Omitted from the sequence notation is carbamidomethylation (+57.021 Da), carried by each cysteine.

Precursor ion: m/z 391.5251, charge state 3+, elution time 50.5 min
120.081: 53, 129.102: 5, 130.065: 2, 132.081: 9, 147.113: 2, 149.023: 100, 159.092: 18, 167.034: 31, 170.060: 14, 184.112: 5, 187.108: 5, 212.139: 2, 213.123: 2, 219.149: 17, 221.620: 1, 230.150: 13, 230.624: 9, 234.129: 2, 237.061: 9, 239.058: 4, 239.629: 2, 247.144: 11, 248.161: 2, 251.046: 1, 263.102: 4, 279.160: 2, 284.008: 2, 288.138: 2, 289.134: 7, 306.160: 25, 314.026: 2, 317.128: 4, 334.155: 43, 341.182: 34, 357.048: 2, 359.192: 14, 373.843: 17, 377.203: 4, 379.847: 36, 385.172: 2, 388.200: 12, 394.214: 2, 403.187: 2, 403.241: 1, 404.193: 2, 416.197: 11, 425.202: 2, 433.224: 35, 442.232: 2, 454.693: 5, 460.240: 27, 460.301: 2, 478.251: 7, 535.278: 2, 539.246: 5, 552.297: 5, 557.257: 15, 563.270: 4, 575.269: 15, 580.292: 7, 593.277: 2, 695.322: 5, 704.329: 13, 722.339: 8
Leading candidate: WFVFDTETK (0.99)
Calculated mass: 1171.5550 Da; Precursor error: -1.3 ppm; Matched intensity: 47%; Backbone bonds with an ion: 7 of 8; Taxon: Homo sapiens; Observed mass: 1171.553 Da; Order taken from the database: W1-F2
Fragment matches: 147.113 -> y1, 248.161 -> y2, 377.203 -> y3, 478.251 -> y4, 239.629 -> y4^2, 593.277 -> y5, 334.155 -> b2, 433.224 -> b3, 580.292 -> b4, 695.322 -> b5, 129.102 -> y1-H2O, 230.150 -> y2-H2O, 359.192 -> y3-H2O, 460.240 -> y4-H2O, 230.624 -> y4-H2O^2, 575.269 -> y5-H2O, 288.138 -> y5-H2O^2, 722.339 -> y6-H2O, 306.160 -> a2, 552.297 -> a4, 219.149 -> FV-CO internal, 247.144 -> FV internal, 263.102 -> FD internal, 394.214 -> FVF internal, 120.081 -> Imm-F, 159.092 -> Imm-W

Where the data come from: The specimen is from Homo sapiens. The peptides come from proteins digested with trypsin. Ions fragmented via HCD.